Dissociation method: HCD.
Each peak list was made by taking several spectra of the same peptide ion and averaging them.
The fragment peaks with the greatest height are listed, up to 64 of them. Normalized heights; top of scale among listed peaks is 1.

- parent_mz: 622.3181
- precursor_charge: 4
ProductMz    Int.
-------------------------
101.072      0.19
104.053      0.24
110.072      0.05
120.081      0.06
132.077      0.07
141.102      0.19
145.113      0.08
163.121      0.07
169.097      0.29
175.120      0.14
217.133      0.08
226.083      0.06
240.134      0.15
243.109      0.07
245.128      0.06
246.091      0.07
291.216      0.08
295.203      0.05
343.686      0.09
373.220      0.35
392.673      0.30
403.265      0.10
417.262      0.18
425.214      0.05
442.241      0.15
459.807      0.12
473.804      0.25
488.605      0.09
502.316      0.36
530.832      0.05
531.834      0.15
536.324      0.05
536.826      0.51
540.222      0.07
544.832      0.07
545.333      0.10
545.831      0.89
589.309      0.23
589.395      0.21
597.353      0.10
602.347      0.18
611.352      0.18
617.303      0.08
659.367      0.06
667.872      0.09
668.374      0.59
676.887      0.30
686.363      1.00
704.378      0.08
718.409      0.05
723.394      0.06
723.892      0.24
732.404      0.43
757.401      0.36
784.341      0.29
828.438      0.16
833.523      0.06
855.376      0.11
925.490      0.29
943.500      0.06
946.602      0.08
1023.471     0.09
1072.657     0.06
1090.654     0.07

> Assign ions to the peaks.
175.12 = y_1 | 373.22 = y_3 | 540.22 = y_4 | 784.34 = y_6 | 392.67 = y_6²⁺ | 855.38 = y_7 | 1023.47 = y_9 | 589.40 = b_3 | 295.20 = b_3²⁺ | 833.52 = b_5 | 417.26 = b_5²⁺ | 946.60 = b_6 | 473.80 = b_6²⁺ | 502.32 = b_7²⁺ | 1090.65 = b_8 | 545.83 = b_8²⁺ | 611.35 = b_9²⁺ | 668.37 = b_10²⁺ | 732.40 = b_11²⁺ | 442.24 = y_4-H3PO4 | 589.31 = y_5-H3PO4 | 686.36 = y_6-H3PO4 | 343.69 = y_6-H3PO4²⁺ | 757.40 = y_7-H3PO4 | 828.44 = y_8-H3PO4 | 925.49 = y_9-H3PO4 | 536.83 = b_8-H2O²⁺ | 602.35 = b_9-H2O²⁺ | 659.37 = b_10-H2O²⁺ | 723.39 = b_11-H2O²⁺ | 723.89 = b_11-NH3²⁺ | 141.10 = int. PA-CO | 169.10 = int. PA | 217.13 = int. PF-CO | 240.13 = int. PAA | 243.11 = int. NQ | 245.13 = int. PF | 246.09 = int. MN | 101.07 = Imm-Q | 104.05 = Imm-M | 120.08 = Imm-F | 145.11 = cleaved tag

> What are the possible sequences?
  (itraq4)-TAK(itraq4)PFLGSMNQPAAPFS(ph)PTR: 99%